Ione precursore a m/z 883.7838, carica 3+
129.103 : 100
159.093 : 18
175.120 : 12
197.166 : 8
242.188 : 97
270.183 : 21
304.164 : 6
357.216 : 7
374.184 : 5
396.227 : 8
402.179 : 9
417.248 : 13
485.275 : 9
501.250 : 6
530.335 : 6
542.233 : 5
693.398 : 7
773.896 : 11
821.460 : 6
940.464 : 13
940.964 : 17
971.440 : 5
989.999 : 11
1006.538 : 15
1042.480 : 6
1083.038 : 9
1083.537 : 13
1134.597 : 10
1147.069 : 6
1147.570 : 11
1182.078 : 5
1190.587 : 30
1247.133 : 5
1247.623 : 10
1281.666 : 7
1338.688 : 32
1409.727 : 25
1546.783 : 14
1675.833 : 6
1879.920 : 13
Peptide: [Carbamidomethyl]-VLSGAWVGFEHAGFQGQQYILER (80%); or something else (20%)
Measured neutral mass: 2648.330 Da
Interpreted peaks:
y1 175.120
y2 304.164
y3 417.248
y4 530.335
y5 693.398
y6 821.460
y8 1006.538
y9 1134.597
y10 1281.666
y11 1338.688
y12 1409.727
y13 1546.783
y13^2+ 773.896
y14 1675.833
y16 1879.920
y16^2+ 940.464
y17^2+ 989.999
y18^2+ 1083.038
y20^2+ 1147.069
y21^2+ 1190.587
y22^2+ 1247.133
b2 270.183
b3 357.216
b5 485.275
y21-NH3^2+ 1182.078
b4-H2O 396.227
a1 129.103
a2 242.188
internal-SGAW 402.179
immonium W 159.093
y16^2+ isotope 940.964
y18^2+ isotope 1083.537
y20^2+ isotope 1147.570

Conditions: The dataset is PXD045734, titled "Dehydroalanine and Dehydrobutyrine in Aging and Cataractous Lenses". Species of origin: Homo sapiens. Protease: trypsin. The peptide ions were fragmented by HCD; the mass spectrometer was Q Exactive.